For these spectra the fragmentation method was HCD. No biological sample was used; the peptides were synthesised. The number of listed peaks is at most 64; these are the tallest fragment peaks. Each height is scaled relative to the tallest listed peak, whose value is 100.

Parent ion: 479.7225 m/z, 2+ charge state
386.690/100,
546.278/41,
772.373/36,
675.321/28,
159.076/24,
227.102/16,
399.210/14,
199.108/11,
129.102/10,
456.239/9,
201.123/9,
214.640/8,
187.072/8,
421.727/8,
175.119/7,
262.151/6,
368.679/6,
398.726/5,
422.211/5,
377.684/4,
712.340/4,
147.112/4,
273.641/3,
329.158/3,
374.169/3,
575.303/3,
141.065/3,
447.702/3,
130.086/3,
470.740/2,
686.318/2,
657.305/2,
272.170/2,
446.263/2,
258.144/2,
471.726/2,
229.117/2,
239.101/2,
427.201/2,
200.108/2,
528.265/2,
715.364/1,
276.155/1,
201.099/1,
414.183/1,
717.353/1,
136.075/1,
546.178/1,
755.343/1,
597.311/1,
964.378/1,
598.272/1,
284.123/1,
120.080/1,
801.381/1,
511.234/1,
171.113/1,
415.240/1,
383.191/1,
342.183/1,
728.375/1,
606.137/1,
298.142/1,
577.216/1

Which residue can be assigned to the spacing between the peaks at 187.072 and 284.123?
The residue matching the gap of 97.051 is proline (P), residue mass 97.053.

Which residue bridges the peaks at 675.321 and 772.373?
Gap 97.052: proline (P), residue mass 97.053.

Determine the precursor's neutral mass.
957.430 Da, calculated as (m/z − 1.00728) × 2.

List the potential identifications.
  DAPEFHSR	99%

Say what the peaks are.
175.119 y1 | 262.151 y2 | 399.210 y3 | 546.278 y4 | 273.641 y4++ | 675.321 y5 | 772.373 y6 | 386.690 y6++ | 422.211 y7++ | 187.072 b2 | 284.123 b3 | 528.265 y4-H2O | 657.305 y5-H2O | 329.158 y5-H2O++ | 755.343 y6-NH3 | 377.684 y6-H2O++ | 159.076 a2 | 199.108 int PE-CO | 227.102 int PE | 298.142 int APE | 374.169 int PEF | 511.234 int PEFH | 120.080 imm(F)

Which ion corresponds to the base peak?
m/z 386.690 is assigned as y6++, that is, the last 6 residues (PEFHSR), charge 2+.

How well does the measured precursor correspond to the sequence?
The calculated m/z equals 479.7225; accordingly, the error equals 0.0 ppm.

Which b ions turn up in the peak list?
b2 and b3.